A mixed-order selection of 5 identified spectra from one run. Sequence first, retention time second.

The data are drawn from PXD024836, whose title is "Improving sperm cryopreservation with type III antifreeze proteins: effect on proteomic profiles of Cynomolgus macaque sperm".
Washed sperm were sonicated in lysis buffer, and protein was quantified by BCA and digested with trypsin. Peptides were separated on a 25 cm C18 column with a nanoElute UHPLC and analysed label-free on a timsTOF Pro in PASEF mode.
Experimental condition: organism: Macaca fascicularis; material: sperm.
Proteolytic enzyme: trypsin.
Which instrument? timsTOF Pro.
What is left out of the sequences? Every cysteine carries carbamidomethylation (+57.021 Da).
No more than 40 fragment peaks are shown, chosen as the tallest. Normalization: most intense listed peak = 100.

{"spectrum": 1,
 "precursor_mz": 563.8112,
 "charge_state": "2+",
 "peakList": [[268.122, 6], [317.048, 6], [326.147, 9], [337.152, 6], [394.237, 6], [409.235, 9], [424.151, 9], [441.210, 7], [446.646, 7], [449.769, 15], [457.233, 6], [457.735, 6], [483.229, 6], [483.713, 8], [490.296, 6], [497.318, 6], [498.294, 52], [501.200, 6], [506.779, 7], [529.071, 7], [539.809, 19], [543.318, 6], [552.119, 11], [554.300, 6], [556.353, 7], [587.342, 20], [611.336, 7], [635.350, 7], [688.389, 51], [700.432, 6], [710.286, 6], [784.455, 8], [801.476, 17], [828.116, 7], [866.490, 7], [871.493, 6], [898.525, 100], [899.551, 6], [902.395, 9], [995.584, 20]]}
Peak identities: 587.342 [y5], 688.389 [y6 +T], 801.476 [y7 +L], 898.525 [y8 +P], 449.769 [y8(2+)], 995.584 [y9 +P], 498.294 [y9(2+)], 326.147 [b3 +MPP], 457.233 [y4-NH3], 784.455 [y7-NH3], 635.350 [b6-H2O], 611.336 [internal PLTLEG]
Candidates:
  MPPLTLEGIR (confident, 99%)
RT (min): 50.0

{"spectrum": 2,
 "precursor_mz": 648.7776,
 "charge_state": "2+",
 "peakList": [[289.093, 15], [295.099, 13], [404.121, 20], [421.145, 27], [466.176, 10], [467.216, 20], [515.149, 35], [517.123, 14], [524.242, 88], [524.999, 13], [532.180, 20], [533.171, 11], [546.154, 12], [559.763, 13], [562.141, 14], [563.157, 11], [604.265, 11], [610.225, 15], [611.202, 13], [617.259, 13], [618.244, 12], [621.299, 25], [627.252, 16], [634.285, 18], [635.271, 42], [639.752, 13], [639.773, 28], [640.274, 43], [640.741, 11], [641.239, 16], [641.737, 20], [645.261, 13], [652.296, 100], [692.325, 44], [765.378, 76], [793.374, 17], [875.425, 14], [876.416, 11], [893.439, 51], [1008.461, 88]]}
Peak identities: 467.216 [y3 +YER], 524.242 [y4 +G], 652.296 [y5 +Q], 765.378 [y6 +L], 893.439 [y7 +Q], 1008.461 [y8 +D], 289.093 [b2 +CQ], 404.121 [b3 +D], 532.180 [b4 +Q], 645.261 [b5 +L], 634.285 [y5-H2O], 635.271 [y5-NH3], 875.425 [y7-H2O], 876.416 [y7-NH3], 559.763 [y9-H2O(2+)], 515.149 [b4-NH3], 627.252 [b5-H2O], 639.773 [prec-H2O(2+)], 640.274 [prec-NH3(2+)]
Candidates:
  CQDQLQGYER (confident, 99%)
RT (min): 17.8

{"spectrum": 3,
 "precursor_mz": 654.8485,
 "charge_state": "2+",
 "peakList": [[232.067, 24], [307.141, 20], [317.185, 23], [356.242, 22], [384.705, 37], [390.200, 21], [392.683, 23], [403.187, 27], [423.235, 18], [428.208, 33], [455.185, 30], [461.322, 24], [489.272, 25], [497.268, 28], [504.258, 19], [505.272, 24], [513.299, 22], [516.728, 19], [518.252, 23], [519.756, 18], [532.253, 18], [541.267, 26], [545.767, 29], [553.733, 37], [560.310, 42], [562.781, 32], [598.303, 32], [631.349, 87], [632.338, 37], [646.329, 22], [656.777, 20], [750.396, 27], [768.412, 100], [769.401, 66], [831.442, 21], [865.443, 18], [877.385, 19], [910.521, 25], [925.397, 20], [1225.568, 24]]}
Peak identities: 390.200 [y4], 489.272 [y5 +V], 560.310 [y6 +A], 631.349 [y7 +A], 768.412 [y8 +H], 384.705 [y8(2+)], 505.272 [y10(2+) +QL], 562.781 [y11(2+) +D], 598.303 [y12(2+) +A], 428.208 [b4], 750.396 [y8-H2O], 646.329 [prec-NH3(2+)]
Candidates:
  LADQLHAAVGASR (confident, 99%)
RT (min): 55.8

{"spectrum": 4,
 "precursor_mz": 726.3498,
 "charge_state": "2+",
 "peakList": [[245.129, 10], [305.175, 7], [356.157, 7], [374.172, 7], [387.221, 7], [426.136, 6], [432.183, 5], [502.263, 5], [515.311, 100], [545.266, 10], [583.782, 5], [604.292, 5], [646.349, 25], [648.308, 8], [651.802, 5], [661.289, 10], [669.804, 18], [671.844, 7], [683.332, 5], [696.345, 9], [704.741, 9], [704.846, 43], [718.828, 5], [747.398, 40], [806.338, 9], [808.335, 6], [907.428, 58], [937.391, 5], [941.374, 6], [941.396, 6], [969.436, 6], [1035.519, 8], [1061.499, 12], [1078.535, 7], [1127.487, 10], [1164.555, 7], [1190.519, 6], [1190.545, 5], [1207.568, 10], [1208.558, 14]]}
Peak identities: 305.175 [y3 +TGK], 515.311 [y5 +PL], 646.349 [y6 +M], 747.398 [y7 +T], 907.428 [y8 +C], 1078.535 [y9 +K(carb)], 1207.568 [y10 +E], 604.292 [y10(2+)], 669.804 [y11(2+) +M], 245.129 [b2 +IM], 374.172 [b3 +E], 545.266 [b4 +K(carb)], 806.338 [b6 +CT], 937.391 [b7 +M], 1061.499 [y9-NH3], 1190.545 [y10-NH3], 661.289 [y11-NH3(2+)], 356.157 [b3-H2O], 432.183 [internal MEK(carb)]
Candidates:
  IMEK(carb)CTMPLTGK (probable, 90%)
RT (min): 27.9

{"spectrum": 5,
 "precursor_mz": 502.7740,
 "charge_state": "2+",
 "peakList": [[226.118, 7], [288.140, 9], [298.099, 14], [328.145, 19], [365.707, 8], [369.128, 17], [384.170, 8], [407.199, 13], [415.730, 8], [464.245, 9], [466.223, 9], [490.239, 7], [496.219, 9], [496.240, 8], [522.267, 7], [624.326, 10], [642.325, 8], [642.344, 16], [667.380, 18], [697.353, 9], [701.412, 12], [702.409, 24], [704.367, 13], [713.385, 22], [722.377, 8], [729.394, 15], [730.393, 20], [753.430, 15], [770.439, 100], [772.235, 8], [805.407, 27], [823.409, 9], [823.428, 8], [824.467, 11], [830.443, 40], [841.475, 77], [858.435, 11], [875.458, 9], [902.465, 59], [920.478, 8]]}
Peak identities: 770.439 [y6], 841.475 [y7 +A], 729.394 [b6], 858.435 [b7 +E], 753.430 [y6-NH3], 824.467 [y7-NH3], 701.412 [a6]
Candidates:
  YALRPQEK (probable, 95%)
RT (min): 10.0